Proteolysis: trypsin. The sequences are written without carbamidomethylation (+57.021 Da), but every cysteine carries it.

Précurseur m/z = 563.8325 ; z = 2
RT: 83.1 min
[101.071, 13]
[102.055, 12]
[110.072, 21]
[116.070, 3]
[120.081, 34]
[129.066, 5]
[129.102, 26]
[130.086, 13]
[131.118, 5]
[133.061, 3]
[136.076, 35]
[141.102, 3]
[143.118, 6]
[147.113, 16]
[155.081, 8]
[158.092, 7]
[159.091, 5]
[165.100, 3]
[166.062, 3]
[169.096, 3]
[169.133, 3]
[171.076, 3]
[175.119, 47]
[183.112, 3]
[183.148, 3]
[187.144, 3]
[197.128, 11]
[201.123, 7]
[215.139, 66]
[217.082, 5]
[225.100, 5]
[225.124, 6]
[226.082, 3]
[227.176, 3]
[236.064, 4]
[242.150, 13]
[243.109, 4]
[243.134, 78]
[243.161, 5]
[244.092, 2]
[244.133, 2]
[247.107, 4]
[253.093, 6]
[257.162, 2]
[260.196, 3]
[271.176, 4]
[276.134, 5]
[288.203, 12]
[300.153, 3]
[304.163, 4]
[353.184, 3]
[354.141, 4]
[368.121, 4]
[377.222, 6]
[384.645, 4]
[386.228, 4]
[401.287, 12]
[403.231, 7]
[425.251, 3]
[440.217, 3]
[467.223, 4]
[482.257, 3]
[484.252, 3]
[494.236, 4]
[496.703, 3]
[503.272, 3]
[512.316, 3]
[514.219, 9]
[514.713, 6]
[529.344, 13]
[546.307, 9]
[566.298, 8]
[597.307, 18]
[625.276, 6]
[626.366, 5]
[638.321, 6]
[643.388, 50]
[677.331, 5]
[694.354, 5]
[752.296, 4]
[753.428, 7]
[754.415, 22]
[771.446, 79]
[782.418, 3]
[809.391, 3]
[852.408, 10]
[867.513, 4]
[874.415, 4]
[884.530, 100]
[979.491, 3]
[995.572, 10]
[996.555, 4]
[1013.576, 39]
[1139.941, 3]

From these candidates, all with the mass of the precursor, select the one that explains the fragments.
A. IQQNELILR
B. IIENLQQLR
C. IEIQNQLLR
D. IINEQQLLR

Answer: C
Count of matched b and y ions: 6 for A, 6 for B, 10 for C and 6 for D.

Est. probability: 0.99
Assignments: 101.071 imm Q; 102.055 imm E; 158.092 y1-17; 175.119 y1; 215.139 a2; 225.124 b2-18; 227.176 int. LL; 242.150 int. IQ; 243.109 int. QN; 243.134 b2; 271.176 y2-17; 288.203 y2; 386.228 y6^2+; 401.287 y3; 484.252 int. IQNQ; 512.316 y4-17; 529.344 y4; 626.366 y5-17; 643.388 y5; 754.415 y6-17; 771.446 y6; 867.513 y7-17; 884.530 y7; 995.572 y8-18; 996.555 y8-17; 1013.576 y8